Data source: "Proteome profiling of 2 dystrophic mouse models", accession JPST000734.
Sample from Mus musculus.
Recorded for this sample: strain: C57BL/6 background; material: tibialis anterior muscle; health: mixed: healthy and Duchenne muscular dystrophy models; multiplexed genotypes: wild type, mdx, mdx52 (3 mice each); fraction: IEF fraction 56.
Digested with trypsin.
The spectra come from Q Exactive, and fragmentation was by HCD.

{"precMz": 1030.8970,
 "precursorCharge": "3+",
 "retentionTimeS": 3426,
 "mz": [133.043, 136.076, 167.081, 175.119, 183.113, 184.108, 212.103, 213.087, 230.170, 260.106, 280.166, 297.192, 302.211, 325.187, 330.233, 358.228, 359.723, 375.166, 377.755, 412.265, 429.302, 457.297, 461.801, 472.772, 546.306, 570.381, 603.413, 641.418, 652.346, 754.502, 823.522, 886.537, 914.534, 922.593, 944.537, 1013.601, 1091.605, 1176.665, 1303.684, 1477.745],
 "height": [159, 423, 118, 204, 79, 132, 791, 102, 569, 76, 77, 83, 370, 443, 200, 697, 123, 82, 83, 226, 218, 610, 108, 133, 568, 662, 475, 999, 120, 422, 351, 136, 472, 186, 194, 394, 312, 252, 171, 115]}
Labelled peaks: 175.119: y1, 603.413: y3, 302.211: y3^2, 359.723: y4^2, 944.537: y6, 472.772: y6^2, 1091.605: y7, 546.306: y7^2, 1303.684: y9, 652.346: y9^2, 1477.745: y11, 358.228: b1, 457.297: b2, 570.381: b3, 641.418: b4, 754.502: b5, 914.534: b6, 1013.601: b7, 1176.665: b8, 330.233: a1, 429.302: a2, 886.537: a6, 184.108: int. PN-CO, 212.103: int. PN, 213.087: int. PD, 260.106: int. C[+57.0215]V, 325.187: int. PNL, 375.166: int. YPN, 133.043: imm C(cam), 136.076: imm Y, 230.170: whole tag
Proposed peptide: [+229.1629]-QVLALC[+57.0215]VYPNLLSSPDFPEDAK[+229.1629]R
How sure: very strong, 99%
Modified residues: a TMT 6/10/11-plex tag on the N-terminus, carbamidomethylation on C6 and a TMT 6/10/11-plex tag on K22; Explained intensity: 89%; Backbone bonds with an ion: 15 of 22; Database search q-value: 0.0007; Source protein: Alanine aminotransferase 1 (Gpt, Q8QZR5); Location: 84-106; Measured neutral mass: 3089.669 Da; Order not fixed by the main ion series: P9-L12, P15-D16, P18-E19, A21-K22